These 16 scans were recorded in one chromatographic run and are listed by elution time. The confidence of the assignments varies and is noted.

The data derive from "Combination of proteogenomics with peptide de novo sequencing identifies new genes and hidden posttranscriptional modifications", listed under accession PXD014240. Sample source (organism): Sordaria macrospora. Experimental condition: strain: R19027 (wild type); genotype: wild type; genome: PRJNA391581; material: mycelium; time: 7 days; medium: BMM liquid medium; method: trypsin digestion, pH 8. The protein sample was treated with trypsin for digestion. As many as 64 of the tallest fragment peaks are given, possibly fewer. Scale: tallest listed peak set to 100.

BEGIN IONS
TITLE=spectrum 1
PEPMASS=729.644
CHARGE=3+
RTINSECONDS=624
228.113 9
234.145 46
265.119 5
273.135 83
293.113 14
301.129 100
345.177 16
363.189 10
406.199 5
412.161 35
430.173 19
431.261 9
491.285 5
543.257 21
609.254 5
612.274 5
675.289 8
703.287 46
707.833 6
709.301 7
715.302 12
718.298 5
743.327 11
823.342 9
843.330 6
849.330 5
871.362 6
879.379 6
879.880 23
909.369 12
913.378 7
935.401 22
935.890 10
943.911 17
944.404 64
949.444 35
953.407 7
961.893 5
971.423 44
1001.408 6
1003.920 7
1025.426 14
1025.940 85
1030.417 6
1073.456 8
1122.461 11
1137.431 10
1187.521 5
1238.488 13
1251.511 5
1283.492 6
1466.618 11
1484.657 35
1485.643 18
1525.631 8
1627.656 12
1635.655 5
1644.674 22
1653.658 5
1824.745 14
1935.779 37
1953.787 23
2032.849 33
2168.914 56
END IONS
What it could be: not identified
Precursor neutral mass: 2185.910 Da

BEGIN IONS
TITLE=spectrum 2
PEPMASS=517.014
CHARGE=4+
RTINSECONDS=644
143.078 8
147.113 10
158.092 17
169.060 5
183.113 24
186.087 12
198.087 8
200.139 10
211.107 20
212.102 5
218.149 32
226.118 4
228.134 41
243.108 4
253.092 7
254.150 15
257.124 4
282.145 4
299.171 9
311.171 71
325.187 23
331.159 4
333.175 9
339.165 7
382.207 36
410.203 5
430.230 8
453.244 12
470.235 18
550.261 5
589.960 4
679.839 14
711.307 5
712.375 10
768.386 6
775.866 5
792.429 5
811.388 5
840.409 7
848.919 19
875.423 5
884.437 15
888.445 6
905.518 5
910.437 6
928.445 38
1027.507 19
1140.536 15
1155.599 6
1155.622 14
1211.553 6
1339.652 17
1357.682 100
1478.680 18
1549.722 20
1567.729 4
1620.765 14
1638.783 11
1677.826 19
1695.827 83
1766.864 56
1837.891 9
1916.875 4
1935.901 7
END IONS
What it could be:
1. LNAAGD(-18.01)AISDKVSENKHDAK | 55%
2. LNAAGDAISD(-18.01)KVSENKHDAK | 25%
3. LNAAGDAIS(-18.01)DKVSENKHDAK | 5%
Same sequence; the site is what is uncertain.
Precursor neutral mass: 2064.027 Da
Annotation under the best match: 147.113 y1, 158.092 internal NA-CO, 169.060 internal D(-18.01)A, 186.087 internal NA, 200.139 a2, 211.107 b2-NH3, 218.149 y2, 228.134 b2, 253.092 internal HD, 257.124 internal NAA, 282.145 b3-NH3, 299.171 b3, 331.159 internal SDK, 333.175 y3, 339.165 internal GD(-18.01)AI, 410.203 b5-NH3, 430.230 internal SDKV, 470.235 y4, 712.375 y6, 811.388 y15-NH3 2+, 875.423 y17-NH3 2+, 910.437 b10, 928.445 y8, 1027.507 y9, 1155.622 y10, 1339.652 y12-H2O, 1357.682 y12, 1638.783 y15, 1677.826 y16-H2O, 1695.827 y16, 1766.864 y17, 1837.891 y18

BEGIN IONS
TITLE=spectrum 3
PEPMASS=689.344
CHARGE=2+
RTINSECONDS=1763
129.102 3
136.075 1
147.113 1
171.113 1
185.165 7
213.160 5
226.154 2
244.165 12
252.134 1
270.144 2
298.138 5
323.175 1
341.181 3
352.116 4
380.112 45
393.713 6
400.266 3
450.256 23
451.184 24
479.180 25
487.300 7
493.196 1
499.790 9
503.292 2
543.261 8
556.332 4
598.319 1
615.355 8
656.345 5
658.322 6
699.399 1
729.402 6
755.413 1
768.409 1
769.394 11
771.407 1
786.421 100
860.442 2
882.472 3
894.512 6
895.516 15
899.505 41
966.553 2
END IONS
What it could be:
1. DC(+47.98)LVIGNQSRPK | 90%
Matched intensity: 84%; Cleavages seen: 10 of 11; Species: Sordaria macrospora; Precursor neutral mass: 1376.673 Da
Annotation: 129.102 y1-H2O, 147.113 y1, 171.113 internal IG, 185.165 internal LV-CO, 213.160 internal LV, 226.154 y2-H2O, 244.165 y2, 352.116 a3, 380.112 b3, 393.713 y7 2+, 400.266 y3, 450.256 y8 2+, 451.184 a4, 479.180 b4, 487.300 y4, 499.790 y9 2+, 556.332 y10 2+, 615.355 y5, 729.402 y6, 768.409 y7-H2O, 769.394 y7-NH3, 786.421 y7, 882.472 y8-NH3, 899.505 y8

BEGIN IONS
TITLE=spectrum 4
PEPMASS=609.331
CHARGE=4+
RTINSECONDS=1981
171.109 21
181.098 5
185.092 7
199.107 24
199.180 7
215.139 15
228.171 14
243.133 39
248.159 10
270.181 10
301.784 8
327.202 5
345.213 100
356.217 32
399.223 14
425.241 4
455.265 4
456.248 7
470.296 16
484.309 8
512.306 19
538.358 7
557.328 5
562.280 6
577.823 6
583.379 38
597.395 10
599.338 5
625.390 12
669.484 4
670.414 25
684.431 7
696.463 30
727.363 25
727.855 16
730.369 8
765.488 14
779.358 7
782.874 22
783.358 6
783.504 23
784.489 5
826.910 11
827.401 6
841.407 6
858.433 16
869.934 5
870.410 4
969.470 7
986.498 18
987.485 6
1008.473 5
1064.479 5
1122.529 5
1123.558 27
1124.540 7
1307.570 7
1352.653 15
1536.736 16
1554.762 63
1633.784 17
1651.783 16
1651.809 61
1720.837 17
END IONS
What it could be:
1. VKLELLSPTTTQHQQQ(+0.98)QQPTK | 55%
2. VKLELLSPTTTQHQQQQ(+0.98)QPTK | 35%
3. VKLELLSPTTTQHQQQQQ(+0.98)PTK | 5%
Same sequence; the site is what is uncertain.
Species: Sordaria macrospora; Precursor neutral mass: 2433.295 Da
Annotation under the best match: 181.098 internal PT-H2O, 185.092 internal SP, 199.107 internal PT, 215.139 internal LE-CO, 228.171 b2, 243.133 internal LE, 248.159 y2, 327.202 y3-H2O, 345.213 y3, 356.217 internal LEL, 399.223 internal LSPT, 455.265 y4-H2O, 456.248 y4-NH3, 470.296 b4, 562.280 y9 2+, 583.379 b5, 696.463 b6, 727.363 y12 2+, 730.369 y6, 765.488 b7-H2O, 783.504 b7, 841.407 y7-NH3, 858.433 y7, 869.934 y15 2+, 969.470 y8-NH3, 986.498 y8, 1123.558 y9, 1352.653 y11, 1536.736 y13-H2O, 1554.762 y13, 1633.784 y14-H2O, 1651.809 y14, 1720.837 y15-H2O

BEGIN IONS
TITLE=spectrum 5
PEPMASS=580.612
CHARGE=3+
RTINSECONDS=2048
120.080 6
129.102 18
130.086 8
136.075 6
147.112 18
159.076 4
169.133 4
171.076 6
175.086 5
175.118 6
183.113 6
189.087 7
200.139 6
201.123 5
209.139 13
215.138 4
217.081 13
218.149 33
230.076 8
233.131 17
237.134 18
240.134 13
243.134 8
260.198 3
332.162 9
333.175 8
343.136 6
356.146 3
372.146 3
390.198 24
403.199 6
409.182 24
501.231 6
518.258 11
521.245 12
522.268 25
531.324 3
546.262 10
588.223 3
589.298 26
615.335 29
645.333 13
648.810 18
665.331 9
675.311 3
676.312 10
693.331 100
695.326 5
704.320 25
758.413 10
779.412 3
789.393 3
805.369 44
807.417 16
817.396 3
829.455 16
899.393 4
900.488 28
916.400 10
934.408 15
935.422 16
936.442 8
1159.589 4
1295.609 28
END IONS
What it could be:
1. HVGDLGNLETDAQGN(+0.98)AK | 99%
Matched intensity: 60%; Cleavages seen: 13 of 16; Species: Sordaria macrospora; Precursor neutral mass: 1738.814 Da
Annotation: 129.102 y1-H2O, 130.086 y1-NH3, 147.112 y1, 189.087 internal TD-CO, 200.139 y2-H2O, 201.123 y2-NH3, 209.139 a2, 215.138 internal LE-CO, 217.081 internal TD, 218.149 y2, 237.134 b2, 243.134 internal LE, 333.175 y3, 390.198 y4, 409.182 b4, 501.231 y5-NH3, 518.258 y5, 522.268 b5, 589.298 y6, 665.331 a7, 675.311 b7-H2O, 676.312 b7-NH3, 693.331 b7, 695.326 b14-H2O 2+, 704.320 y7, 789.393 b8-NH3, 805.369 y8, 916.400 y9-H2O, 934.408 y9

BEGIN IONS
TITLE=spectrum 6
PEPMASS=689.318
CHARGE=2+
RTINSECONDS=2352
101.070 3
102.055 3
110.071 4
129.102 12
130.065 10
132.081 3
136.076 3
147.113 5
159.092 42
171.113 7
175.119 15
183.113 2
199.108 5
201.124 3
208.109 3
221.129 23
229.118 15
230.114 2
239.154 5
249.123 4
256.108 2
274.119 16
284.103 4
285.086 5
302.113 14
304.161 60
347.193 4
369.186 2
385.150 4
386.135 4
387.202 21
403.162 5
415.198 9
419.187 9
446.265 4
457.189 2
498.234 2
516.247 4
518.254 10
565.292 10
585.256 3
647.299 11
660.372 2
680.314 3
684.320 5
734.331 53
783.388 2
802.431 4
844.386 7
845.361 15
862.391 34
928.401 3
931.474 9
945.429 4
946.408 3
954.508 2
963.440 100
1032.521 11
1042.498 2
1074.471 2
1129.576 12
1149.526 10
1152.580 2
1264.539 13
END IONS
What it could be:
1. LN(+0.98)WTQSEVDER | 99%
Matched intensity: 73%; Cleavages seen: 10 of 10; Species: Sordaria macrospora; Precursor neutral mass: 1376.621 Da
Annotation: 101.070 immonium Q, 102.055 immonium E, 159.092 immonium W, 175.119 y1, 201.124 a2, 229.118 b2, 230.114 internal TQ, 274.119 internal N(+0.98)W-CO, 302.113 internal N(+0.98)W, 304.161 y2, 385.150 internal N(+0.98)WT-H2O, 387.202 a3, 403.162 internal N(+0.98)WT, 415.198 b3, 419.187 y3, 498.234 b4-H2O, 516.247 b4, 518.254 y4, 647.299 y5, 680.314 p-H2O 2+, 734.331 y6, 844.386 y7-H2O, 845.361 y7-NH3, 862.391 y7, 945.429 y8-H2O, 946.408 y8-NH3, 963.440 y8, 1074.471 b9, 1149.526 y9, 1264.539 y10

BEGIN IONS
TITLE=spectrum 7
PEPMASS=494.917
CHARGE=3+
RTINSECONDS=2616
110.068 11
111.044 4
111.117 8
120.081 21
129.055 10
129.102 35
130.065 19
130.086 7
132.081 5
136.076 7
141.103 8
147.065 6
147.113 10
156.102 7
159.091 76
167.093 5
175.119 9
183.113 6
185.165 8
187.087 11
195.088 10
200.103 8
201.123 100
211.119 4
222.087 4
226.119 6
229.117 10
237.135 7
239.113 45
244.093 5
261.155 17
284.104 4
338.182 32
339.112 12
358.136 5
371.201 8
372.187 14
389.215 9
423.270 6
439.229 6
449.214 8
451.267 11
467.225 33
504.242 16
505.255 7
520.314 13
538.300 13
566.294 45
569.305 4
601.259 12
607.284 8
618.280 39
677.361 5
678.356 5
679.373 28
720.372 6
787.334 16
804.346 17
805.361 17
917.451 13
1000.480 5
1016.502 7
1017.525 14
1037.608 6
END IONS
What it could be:
1. DITHVIWNN(+0.98)QNK | 98%
Matched intensity: 68%; Cleavages seen: 9 of 11; Species: Sordaria macrospora; Precursor neutral mass: 1481.729 Da
Annotation: 129.102 y1-H2O, 130.086 y1-NH3, 147.113 y1, 159.091 immonium W, 201.123 a2, 211.119 internal TH-CO, 229.117 b2, 237.135 internal HV, 239.113 internal TH, 244.093 internal N(+0.98)Q, 261.155 y2, 338.182 internal THV, 358.136 internal NN(+0.98)Q, 371.201 y3-H2O, 372.187 y3-NH3, 389.215 y3, 439.229 a4, 449.214 b4-H2O, 451.267 internal ITHV, 467.225 b4, 504.242 y4, 538.300 a5, 566.294 b5, 601.259 y5-NH3, 618.280 y5, 679.373 b6, 787.334 y6-NH3, 917.451 y7, 1016.502 y8

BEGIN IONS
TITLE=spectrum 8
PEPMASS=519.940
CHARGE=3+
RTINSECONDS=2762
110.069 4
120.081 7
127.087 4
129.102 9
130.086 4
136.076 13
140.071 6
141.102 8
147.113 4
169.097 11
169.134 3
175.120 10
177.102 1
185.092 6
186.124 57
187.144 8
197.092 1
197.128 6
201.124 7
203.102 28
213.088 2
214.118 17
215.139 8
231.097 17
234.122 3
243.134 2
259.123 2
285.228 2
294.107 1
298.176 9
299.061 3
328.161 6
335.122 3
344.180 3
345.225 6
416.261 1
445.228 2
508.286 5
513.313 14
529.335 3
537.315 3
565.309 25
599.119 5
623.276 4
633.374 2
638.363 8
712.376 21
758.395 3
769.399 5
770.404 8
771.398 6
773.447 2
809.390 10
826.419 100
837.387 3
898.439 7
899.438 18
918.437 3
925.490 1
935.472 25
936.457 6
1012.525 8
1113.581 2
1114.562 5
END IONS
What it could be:
1. TELTTLEMTSFKR via the M+1 peak | 95%
Matched intensity: 20%; Cleavages seen: 8 of 12; Species: Sordaria macrospora; Precursor neutral mass: 1556.798 Da (M+1 peak)
Annotation: 120.081 immonium F, 175.120 y1, 203.102 a2, 213.088 b2-H2O, 231.097 b2, 344.180 b3, 445.228 b4, 537.315 y4, 638.363 y5, 769.399 y6, 770.404 y6 M+1, 898.439 y7, 899.438 y7 M+1

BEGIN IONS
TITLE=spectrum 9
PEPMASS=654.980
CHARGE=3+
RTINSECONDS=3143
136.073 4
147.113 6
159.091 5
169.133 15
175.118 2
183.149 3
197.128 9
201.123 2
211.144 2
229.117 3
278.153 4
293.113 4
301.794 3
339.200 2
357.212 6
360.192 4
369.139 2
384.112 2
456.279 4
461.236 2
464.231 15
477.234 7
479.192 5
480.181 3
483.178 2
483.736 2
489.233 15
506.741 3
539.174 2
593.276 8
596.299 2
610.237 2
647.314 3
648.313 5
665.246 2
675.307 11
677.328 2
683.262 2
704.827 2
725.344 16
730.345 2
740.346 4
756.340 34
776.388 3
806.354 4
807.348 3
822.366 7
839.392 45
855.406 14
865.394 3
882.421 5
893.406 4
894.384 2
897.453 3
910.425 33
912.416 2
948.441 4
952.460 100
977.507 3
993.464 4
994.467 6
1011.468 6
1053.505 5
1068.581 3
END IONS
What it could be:
1. KVEVN(-17.03)GDNATPVYEWMK | 65%
2. KVEVNGDN(-17.03)ATPVYEWMK | 5%
Same sequence; the site is what is uncertain.
Precursor neutral mass: 1961.918 Da
Annotation under the best match: 136.073 immonium Y, 147.113 y1, 159.091 immonium W, 169.133 internal PV-CO, 197.128 internal PV, 201.123 internal VE-CO, 211.144 b2-NH3, 229.117 internal VE, 278.153 y2, 293.113 internal YE, 339.200 b3-H2O, 357.212 b3, 360.192 internal PVY, 369.139 internal VN(-17.03)GD, 384.112 internal N(-17.03)GDN, 456.279 b4, 461.236 internal TPVY, 464.231 y3, 479.192 internal YEW, 489.233 internal PVYE, 593.276 y4, 677.328 b13-NH3 2+, 725.344 b7, 756.340 y5, 806.354 internal PVYEWM, 822.366 b8-NH3, 839.392 b8, 855.406 y6, 893.406 b9-NH3, 910.425 b9, 952.460 y7, 993.464 b10-H2O, 1011.468 b10, 1053.505 y8

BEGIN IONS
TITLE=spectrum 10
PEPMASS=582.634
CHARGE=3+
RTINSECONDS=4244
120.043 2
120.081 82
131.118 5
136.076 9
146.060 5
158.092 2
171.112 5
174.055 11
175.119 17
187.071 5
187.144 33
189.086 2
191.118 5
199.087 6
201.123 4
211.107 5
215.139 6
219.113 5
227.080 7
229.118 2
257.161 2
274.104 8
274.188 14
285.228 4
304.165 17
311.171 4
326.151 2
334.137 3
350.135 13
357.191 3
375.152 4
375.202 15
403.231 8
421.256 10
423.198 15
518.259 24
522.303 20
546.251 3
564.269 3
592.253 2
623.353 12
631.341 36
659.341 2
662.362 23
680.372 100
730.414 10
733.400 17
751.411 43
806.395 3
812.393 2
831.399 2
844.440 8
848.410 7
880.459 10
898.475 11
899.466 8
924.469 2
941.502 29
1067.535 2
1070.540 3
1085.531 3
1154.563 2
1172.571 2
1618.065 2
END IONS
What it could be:
1. LW(+3.99)AVTSGEFAGTTFVR | 90%
Matched intensity: 57%; Cleavages seen: 10 of 15; Species: Sordaria macrospora; Precursor neutral mass: 1744.880 Da
Annotation: 120.081 immonium F, 158.092 y1-NH3, 171.112 internal AV, 175.119 y1, 187.071 internal GE, 189.086 internal TS, 191.118 internal FA-CO, 201.123 internal VT, 219.113 internal FA, 257.161 y2-NH3, 274.104 internal SGE, 274.188 y2, 304.165 b2, 334.137 internal GEF, 357.191 b3-H2O, 375.152 internal TSGE, 375.202 b3, 421.256 y3, 522.303 y4, 623.353 y5, 680.372 y6, 733.400 y7-H2O, 751.411 y7, 848.410 b8, 880.459 y8-H2O, 898.475 y8

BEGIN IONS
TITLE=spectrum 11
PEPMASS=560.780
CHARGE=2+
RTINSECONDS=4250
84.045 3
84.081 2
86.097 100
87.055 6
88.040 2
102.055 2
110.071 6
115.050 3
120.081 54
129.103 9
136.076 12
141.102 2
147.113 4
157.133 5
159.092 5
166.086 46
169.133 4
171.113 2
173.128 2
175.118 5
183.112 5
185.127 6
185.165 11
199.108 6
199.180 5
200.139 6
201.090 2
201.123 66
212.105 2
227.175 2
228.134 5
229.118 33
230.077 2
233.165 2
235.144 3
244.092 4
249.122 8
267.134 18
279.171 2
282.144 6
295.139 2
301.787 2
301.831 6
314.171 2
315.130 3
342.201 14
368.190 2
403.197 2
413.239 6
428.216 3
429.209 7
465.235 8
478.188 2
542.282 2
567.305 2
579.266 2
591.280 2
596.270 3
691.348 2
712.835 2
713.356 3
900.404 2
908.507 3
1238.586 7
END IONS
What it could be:
1. DIIAENPTTF | 99%
Matched intensity: 73%; Cleavages seen: 7 of 9; Species: Sordaria macrospora; Precursor neutral mass: 1119.545 Da
Annotation: 84.045 immonium E-H2O, 86.097 immonium L/I, 87.055 immonium N, 88.040 a1, 102.055 immonium E, 120.081 immonium F, 157.133 internal IA-CO, 166.086 y1, 171.113 internal PT-CO, 185.127 internal IA, 199.108 internal PT, 199.180 internal II-CO, 201.123 a2, 212.105 internal NP, 227.175 internal II, 229.118 b2, 244.092 internal EN, 249.122 y2-H2O, 267.134 y2, 314.171 internal IAE, 315.130 internal AEN, 342.201 b3, 413.239 b4, 428.216 internal IAEN, 465.235 y4, 542.282 b5

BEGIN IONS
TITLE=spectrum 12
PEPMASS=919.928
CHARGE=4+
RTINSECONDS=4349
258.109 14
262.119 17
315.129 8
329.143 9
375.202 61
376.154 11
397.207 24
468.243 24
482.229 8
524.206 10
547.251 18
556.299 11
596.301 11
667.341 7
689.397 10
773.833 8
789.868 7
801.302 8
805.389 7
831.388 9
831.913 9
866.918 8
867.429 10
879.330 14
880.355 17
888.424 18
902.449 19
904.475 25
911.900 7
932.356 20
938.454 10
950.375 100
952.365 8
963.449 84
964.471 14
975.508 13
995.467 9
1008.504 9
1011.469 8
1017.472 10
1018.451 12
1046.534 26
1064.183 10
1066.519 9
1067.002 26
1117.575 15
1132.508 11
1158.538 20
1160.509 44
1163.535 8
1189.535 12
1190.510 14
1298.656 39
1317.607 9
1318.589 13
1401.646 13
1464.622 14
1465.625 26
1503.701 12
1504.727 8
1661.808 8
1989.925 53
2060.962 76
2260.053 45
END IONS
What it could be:
1. C(+39.99)PYKDTMAPIGEAGAAADAAASAADEAAAASQGTAGAGKK | 35%
Precursor neutral mass: 3675.683 Da
Annotation: 315.129 b5-H2O 2+, 329.143 internal EAGA, 397.207 internal PIGE, 468.243 internal PIGEA, 524.206 b9 2+, 689.397 y8, 831.388 y19 2+, 866.918 y20 2+, 879.330 b7, 902.449 y21 2+, 904.475 y10, 932.356 b8-H2O, 950.375 b8, 975.508 y11, 995.467 y23 2+, 1046.534 y12, 1066.519 y25 2+, 1117.575 y13, 1132.508 a10, 1160.509 b10, 1503.701 y17, 1661.808 y19, 1989.925 y23, 2060.962 y24, 2260.053 y27

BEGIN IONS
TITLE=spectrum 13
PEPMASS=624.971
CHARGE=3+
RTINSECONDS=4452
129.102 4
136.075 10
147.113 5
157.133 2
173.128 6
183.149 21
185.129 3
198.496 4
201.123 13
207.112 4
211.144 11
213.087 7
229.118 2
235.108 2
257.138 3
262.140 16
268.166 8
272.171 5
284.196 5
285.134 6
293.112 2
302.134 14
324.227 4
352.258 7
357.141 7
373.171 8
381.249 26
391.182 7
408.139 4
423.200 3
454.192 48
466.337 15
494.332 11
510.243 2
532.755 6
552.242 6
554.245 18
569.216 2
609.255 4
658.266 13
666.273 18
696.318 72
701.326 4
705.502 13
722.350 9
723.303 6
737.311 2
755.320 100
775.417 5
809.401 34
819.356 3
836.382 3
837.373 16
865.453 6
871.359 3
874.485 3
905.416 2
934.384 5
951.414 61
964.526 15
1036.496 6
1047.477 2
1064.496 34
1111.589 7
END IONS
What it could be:
1. DLGHEGLN(+0.98)NLLAAYEDK | 90%
2. DLGHEGLNN(+0.98)LLAAYEDK | 5%
Same sequence; the site is what is uncertain.
Matched intensity: 46%; Cleavages seen: 13 of 16; Species: Sordaria macrospora; Precursor neutral mass: 1871.891 Da
Annotation under the best match: 129.102 y1-H2O, 136.075 immonium Y, 147.113 y1, 157.133 internal LA-CO, 185.129 internal LA, 201.123 a2, 207.112 internal AY-CO, 229.118 b2, 235.108 internal AY, 262.140 y2, 293.112 internal YE, 373.171 y3-H2O, 391.182 y3, 408.139 internal YED, 423.200 b4, 532.755 b10 2+, 552.242 b5, 554.245 y4, 609.255 b6, 696.318 y6, 722.350 b7, 809.401 y7, 819.356 b8-H2O, 837.373 b8, 934.384 b9-NH3, 951.414 b9, 1047.477 b10-NH3, 1064.496 b10

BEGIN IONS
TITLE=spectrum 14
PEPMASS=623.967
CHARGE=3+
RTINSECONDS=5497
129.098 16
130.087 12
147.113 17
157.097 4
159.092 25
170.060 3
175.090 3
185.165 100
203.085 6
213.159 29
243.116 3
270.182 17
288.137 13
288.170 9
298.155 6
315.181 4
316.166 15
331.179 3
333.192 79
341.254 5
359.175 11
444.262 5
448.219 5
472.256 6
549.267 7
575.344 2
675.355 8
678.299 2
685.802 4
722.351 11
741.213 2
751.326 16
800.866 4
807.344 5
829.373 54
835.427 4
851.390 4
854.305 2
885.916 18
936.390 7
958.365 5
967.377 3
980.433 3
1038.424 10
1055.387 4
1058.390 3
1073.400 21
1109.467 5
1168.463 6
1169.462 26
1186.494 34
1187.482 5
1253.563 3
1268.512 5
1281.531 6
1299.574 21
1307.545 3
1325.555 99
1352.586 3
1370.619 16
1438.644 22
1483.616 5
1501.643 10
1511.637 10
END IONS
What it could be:
1. VLGVMALLDEEETDWK plus a sodium ion in place of a proton (+21.982 Da), site not determined | 90%
Species: Sordaria macrospora; Precursor neutral mass: 1868.879 Da
Annotation: 130.087 y1-NH3, 147.113 y1, 157.097 internal GV, 159.092 immonium W, 175.090 internal MA-CO, 185.165 a2, 203.085 internal MA, 213.159 b2, 270.182 b3, 288.137 internal GVM, 315.181 y2-H2O, 316.166 y2-NH3, 333.192 y2, 359.175 internal GVMA, 448.219 y3, 549.267 y4, 678.299 y5, 685.802 y11 2+, 751.326 y12 2+, 800.866 y13 2+, 807.344 y6, 829.373 y14 2+, 885.916 y15 2+, 936.390 y7, 1055.387 y8-H2O, 1073.400 y8, 1168.463 y9-H2O, 1169.462 y9-NH3, 1186.494 y9, 1299.574 y10, 1352.586 y11-H2O, 1370.619 y11, 1483.616 y12-H2O, 1501.643 y12

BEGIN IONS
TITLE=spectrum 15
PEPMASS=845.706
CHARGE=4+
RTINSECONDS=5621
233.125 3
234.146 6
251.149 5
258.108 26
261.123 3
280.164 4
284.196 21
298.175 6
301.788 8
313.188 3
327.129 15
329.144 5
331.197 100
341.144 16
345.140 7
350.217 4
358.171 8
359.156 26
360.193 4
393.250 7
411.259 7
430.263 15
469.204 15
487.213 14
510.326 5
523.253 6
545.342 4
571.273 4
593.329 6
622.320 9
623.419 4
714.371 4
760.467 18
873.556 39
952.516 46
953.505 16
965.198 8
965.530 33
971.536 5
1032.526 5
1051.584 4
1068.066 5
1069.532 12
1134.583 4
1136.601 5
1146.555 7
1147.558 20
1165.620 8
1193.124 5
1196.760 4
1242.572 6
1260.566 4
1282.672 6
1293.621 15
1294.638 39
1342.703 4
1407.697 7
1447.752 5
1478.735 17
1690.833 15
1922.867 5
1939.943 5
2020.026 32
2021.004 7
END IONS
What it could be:
1. AADTQPLSIVLHIPLLC(+57.02)EDKNVPYVYVPSK | 90%
Matched intensity: 50%; Cleavages seen: 10 of 29; Species: Sordaria macrospora; Precursor neutral mass: 3378.795 Da
Annotation: 234.146 y2, 251.149 internal LH, 258.108 b3, 261.123 internal PY, 280.164 internal PLS-H2O, 298.175 internal PLS, 313.188 y3-H2O, 327.129 internal DTQ-H2O, 331.197 y3, 341.144 b4-H2O, 345.140 internal DTQ, 350.217 internal VLH, 358.171 internal DKN, 359.156 b4, 360.193 internal VPY, 411.259 internal PLSI, 430.263 y4, 469.204 b5-H2O, 487.213 b5, 510.326 internal PLSIV, 523.253 internal PYVY, 593.329 y5, 622.320 internal PYVYV, 952.516 y8, 953.505 y16-H2O 2+, 965.198 y25 3+, 1051.584 y9, 1165.620 y10

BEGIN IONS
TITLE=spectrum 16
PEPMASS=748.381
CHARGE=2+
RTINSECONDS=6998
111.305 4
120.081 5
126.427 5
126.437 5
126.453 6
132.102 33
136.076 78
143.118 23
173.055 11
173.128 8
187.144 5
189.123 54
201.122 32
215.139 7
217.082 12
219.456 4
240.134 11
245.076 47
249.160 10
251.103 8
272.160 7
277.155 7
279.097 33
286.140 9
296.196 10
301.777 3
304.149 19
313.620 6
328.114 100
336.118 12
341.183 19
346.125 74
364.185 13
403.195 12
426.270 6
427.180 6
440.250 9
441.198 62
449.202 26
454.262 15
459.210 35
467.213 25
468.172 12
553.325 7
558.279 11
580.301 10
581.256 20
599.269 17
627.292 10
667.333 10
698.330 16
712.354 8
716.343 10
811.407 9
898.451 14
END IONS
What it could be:
1. DETIVSALSLYDGL | 99%
Matched intensity: 79%; Cleavages seen: 11 of 13; Species: Sordaria macrospora; Precursor neutral mass: 1494.747 Da
Annotation: 132.102 y1, 136.076 immonium Y, 173.055 internal DG, 173.128 internal LS-CO, 187.144 internal TI-CO, 189.123 y2, 201.122 internal LS, 215.139 internal TI, 217.082 a2, 245.076 b2, 249.160 internal LY-CO, 251.103 internal YD-CO, 272.160 internal SAL, 277.155 internal LY, 279.097 internal YD, 286.140 y3-H2O, 304.149 y3, 328.114 b3-H2O, 336.118 internal YDG, 346.125 b3, 364.185 internal SLY, 441.198 b4-H2O, 449.202 y4-H2O, 459.210 b4, 467.213 y4, 558.279 b5, 580.301 y5, 627.292 b6-H2O, 667.333 y6, 698.330 b7-H2O, 716.343 b7, 811.407 b8-H2O, 898.451 b9-H2O